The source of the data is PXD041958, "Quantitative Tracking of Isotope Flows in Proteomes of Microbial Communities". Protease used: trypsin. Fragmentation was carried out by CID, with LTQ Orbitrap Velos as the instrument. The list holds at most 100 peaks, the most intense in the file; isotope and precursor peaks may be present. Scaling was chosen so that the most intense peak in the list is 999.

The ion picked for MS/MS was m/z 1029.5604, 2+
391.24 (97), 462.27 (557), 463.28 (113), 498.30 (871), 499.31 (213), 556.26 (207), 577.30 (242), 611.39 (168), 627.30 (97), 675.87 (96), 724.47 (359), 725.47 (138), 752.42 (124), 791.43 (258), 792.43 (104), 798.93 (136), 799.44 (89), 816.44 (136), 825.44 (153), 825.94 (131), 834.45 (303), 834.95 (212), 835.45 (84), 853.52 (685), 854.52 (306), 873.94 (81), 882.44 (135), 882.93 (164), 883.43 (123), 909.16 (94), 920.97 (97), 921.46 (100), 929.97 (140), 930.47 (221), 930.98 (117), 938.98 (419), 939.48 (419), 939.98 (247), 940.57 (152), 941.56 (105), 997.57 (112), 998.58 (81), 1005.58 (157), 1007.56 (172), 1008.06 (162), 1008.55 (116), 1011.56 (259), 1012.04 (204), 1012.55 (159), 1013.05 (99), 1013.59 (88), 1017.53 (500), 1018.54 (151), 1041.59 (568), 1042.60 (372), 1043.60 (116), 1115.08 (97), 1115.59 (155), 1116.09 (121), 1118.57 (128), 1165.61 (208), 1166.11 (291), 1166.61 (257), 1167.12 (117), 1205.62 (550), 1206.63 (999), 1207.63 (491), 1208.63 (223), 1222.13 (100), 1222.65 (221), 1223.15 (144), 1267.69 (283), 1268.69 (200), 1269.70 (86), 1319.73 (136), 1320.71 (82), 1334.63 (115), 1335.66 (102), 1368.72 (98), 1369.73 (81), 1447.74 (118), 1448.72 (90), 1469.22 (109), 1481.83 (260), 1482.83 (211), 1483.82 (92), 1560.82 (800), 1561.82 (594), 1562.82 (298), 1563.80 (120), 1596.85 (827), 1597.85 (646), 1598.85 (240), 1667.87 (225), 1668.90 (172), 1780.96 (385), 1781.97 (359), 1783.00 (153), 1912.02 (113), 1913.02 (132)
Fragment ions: 391.24 y3 +LMK, 462.27 y4 +A, 577.30 y5 +D, 791.43 y7 +TI, 1017.53 y9 +PE, 1118.57 y10 +T, 1205.62 y11 +S, 1334.63 y12 +E, 1447.74 y13 +I, 1560.82 y14 +I, 498.30 b4, 611.39 b5 +I, 724.47 b6 +I, 853.52 b7 +E, 1041.59 b9 +ST, 1267.69 b11 +PE, 1368.72 b12 +T, 1481.83 b13 +I, 1596.85 b14 +D, 798.93 b14^2, 1667.87 b15 +A, 834.45 b15^2, 1780.96 b16 +L, 1912.02 b17 +M, 675.87 b12-18^2, 825.44 b15-18^2, 556.26 int. PETID, 627.30 int. PETIDA, 463.28 y4 13C, 499.31 b4 13C, 725.47 b6 13C, 792.43 y7 13C, 825.94 b15-18^2 13C, 834.95 b15^2 13C, 835.45 b15^2 13C2, 854.52 b7 13C, 1018.54 y9 13C, 1042.60 b9 13C, 1043.60 b9 13C2, 1268.69 b11 13C, 1369.73 b12 13C, 1482.83 b13 13C, 1483.82 b13 13C2, 1561.82 y14 13C, 1562.82 y14 13C2, 1597.85 b14 13C, 1598.85 b14 13C2, 1781.97 b16 13C, 1913.02 b17 13C
Peptide call: RLIDIIESTPETIDALMK (99%)
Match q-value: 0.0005; Precursor neutral mass: 2057.106 Da; Residues the ladder does not order: R1-D4, P10-E11